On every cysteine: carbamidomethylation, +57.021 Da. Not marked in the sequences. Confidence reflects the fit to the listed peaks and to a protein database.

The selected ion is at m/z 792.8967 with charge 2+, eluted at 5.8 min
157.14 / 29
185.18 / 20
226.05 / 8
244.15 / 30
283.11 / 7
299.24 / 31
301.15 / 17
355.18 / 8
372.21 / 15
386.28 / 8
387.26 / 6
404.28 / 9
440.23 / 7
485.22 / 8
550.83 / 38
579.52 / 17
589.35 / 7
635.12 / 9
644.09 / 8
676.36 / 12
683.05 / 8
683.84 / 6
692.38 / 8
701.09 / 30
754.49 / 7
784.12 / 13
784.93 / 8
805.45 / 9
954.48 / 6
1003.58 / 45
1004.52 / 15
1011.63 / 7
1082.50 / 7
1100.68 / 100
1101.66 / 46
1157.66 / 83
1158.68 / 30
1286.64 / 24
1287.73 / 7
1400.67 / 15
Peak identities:
404.28: y(3) +QEK
589.35: y(5) +GK
676.36: y(6) +S
805.45: y(7) +E
1003.58: y(9) +PT
1100.68: y(10) +P
550.83: y(10)^2+
1157.66: y(11) +G
579.52: y(11)^2+
1286.64: y(12) +E
644.09: y(12)^2+
1400.67: y(13) +N
701.09: y(13)^2+
185.18: b(2) +AI
299.24: b(3) +N
485.22: b(5) +EG
386.28: y(3)-18
1082.50: y(10)-18
635.12: y(12)-18^2+
157.14: a(2)
784.12: precursor-18^2+
1004.52: y(9) 13C
1101.66: y(10) 13C
1158.68: y(11) 13C
1287.73: y(12) 13C
Best hit: AINEGPPTESGKQEK
Posterior probability: 99%
Alternative assignments: -
Chemical formula: C66H109N19O26; Error: -0.2 ppm; Backbone bonds with an ion: 9 of 14; Taxon: Homo sapiens; Observed mass: 1583.779 Da

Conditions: This one is from Homo sapiens. Experimental condition: material: skeletal muscle biopsy; clinical group: healthy (no neuromuscular disorder); extract: whole tissue protein lysate, tryptic digest. Digestion: trypsin. Precursors were fragmented using HCD; instrument: Orbitrap Fusion Lumos. MS2 resolution: low (0.5 m/z tolerance).